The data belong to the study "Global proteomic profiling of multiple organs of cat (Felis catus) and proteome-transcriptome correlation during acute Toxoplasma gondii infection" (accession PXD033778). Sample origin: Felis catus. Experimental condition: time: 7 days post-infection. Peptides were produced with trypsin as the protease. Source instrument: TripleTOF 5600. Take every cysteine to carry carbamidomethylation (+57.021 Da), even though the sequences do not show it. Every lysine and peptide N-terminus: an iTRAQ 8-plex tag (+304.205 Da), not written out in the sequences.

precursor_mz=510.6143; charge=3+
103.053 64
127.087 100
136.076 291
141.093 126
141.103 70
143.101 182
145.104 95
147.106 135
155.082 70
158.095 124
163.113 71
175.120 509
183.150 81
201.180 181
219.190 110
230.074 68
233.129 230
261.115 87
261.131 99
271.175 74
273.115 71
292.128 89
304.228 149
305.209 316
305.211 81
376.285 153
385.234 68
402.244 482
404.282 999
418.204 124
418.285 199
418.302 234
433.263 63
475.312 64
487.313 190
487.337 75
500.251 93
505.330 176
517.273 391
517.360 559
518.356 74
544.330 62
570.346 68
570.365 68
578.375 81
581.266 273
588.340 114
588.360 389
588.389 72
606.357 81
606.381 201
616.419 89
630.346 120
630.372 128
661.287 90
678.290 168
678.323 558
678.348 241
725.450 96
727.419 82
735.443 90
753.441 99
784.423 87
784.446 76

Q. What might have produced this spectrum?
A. LSTFVPYQDR
Confidence: confident, 99%

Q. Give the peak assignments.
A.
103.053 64 n/a
127.087 100 n/a
136.076 291 Imm-Y
141.093 126 n/a
141.103 70 n/a
143.101 182 n/a
145.104 95 n/a
147.106 135 n/a
155.082 70 n/a
158.095 124 y1-NH3
163.113 71 n/a
175.120 509 y1
183.150 81 n/a
201.180 181 n/a
219.190 110 n/a
230.074 68 n/a
233.129 230 n/a
261.115 87 n/a
261.131 99 n/a
271.175 74 n/a
273.115 71 y2-NH3
292.128 89 n/a
304.228 149 n/a
305.209 316 n/a
305.211 81 cleaved tag
376.285 153 n/a
385.234 68 n/a
402.244 482 n/a
404.282 999 n/a
418.204 124 y3
418.285 199 n/a
418.302 234 b1
433.263 63 n/a
475.312 64 n/a
487.313 190 b2-H2O
487.337 75 n/a
500.251 93 n/a
505.330 176 b2
517.273 391 n/a
517.360 559 n/a
518.356 74 n/a
544.330 62 n/a
570.346 68 n/a
570.365 68 n/a
578.375 81 a3
581.266 273 y4
588.340 114 n/a
588.360 389 b3-H2O
588.389 72 n/a
606.357 81 n/a
606.381 201 b3
616.419 89 n/a
630.346 120 n/a
630.372 128 n/a
661.287 90 y5-NH3
678.290 168 n/a
678.323 558 y5
678.348 241 n/a
725.450 96 a4
727.419 82 n/a
735.443 90 b4-H2O
753.441 99 b4
784.423 87 n/a
784.446 76 n/a

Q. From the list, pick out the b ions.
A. b1, b2, b3 and b4.

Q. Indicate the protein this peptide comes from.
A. Cadherin domain-containing protein (PCDH1, A0ABI8AH08), residues 1152 to 1161.

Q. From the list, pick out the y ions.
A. y1, y3, y4 and y5.

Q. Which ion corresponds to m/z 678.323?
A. You are looking at y5 at m/z 678.323, which corresponds to the last 5 residues (PYQDR), charge 1+.